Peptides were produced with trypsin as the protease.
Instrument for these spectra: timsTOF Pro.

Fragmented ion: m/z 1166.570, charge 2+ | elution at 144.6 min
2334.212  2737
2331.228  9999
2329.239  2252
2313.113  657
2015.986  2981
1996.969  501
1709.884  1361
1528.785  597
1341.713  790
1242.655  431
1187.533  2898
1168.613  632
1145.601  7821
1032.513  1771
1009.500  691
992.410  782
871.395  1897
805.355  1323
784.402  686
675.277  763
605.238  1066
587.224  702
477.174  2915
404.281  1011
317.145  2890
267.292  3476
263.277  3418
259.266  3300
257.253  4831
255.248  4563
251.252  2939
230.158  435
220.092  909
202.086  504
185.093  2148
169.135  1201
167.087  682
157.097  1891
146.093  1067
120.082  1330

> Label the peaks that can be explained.
y2 +SN at 220.092, y3 +P at 317.145, y4 +C[Carbamidomethyl] at 477.174, y5 +Q at 605.238, y7 +SI at 805.355, y11 at 1187.533, b1 +[TMTpro]-V at 404.281, b4 +YGC[Carbamidomethyl] at 784.402, b6 +TF at 1032.513, b7 +L at 1145.601, b8 +P at 1242.655, b9 +V at 1341.713, b15 at 2015.986, y2-H2O at 202.086, y5-H2O at 587.224, b13-H2O at 1709.884, imm. F at 120.082

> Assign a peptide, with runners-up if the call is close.
[TMTpro]-VYGC[Carbamidomethyl]TFLPVGESIQC[Carbamidomethyl]PSN
Confidence in the match: 0.99
Close rivals: none in contention

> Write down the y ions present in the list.
y2, y3, y4, y5, y7 and y11.

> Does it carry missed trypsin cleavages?
No site was missed.

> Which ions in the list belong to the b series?
b1, b4, b6, b7, b8, b9 and b15.

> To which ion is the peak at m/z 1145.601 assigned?
m/z 1145.601, ion b7, the first 7 residues (VYGCTFL), charge 1+.